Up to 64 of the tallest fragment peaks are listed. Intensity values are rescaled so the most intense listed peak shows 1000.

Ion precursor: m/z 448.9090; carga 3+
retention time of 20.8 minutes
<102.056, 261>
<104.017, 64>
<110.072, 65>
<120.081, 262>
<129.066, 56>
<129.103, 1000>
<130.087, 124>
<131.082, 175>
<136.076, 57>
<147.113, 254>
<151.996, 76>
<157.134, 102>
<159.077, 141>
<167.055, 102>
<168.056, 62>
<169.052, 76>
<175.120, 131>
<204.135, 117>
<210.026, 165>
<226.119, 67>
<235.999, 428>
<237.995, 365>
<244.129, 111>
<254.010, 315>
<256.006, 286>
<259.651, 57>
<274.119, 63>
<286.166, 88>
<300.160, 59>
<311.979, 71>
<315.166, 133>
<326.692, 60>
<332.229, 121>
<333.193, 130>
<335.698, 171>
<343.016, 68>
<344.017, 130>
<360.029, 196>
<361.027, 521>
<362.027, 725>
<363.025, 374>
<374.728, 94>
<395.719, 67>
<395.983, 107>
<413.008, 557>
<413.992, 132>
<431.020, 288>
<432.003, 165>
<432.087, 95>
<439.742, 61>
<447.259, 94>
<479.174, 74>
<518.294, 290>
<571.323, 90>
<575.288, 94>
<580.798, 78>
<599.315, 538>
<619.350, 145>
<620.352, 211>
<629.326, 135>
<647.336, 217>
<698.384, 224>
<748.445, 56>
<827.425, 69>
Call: ALREEVEADKGK - 0.99
Elemental formula: C56H97N17O21
Calculated mass: 1343.7045 Da
Mass error: +0.5 ppm
Cleavages seen: 8 of 11
Organism: Ectocarpus siliculosus
Stretches of unproven order: A1-L2, R3-E5
Peak assignments: {"102.056": "imm(E)", "129.103": "y1-H2O", "130.087": "y1-NH3", "147.113": "y1", "157.134": "a2", "204.135": "y2", "259.651": "y5++", "300.160": "b5++", "315.166": "y6-H2O++", "332.229": "y3", "447.259": "y4", "518.294": "y5", "571.323": "a5", "580.798": "y10++", "599.315": "b5", "629.326": "y6-H2O", "647.336": "y6", "698.384": "b6", "827.425": "b7"}

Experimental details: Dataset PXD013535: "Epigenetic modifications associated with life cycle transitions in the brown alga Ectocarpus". Sampled organism(s): Ectocarpus siliculosus. Experimental condition: strain: Ec32; material: histones from isolated nuclei; extract: acid-extracted histones, SDS-PAGE gel band, protease digest. Enzymatic digestion was performed using trypsin. MS2 spectra: HCD, acquired on Q Exactive HF-X.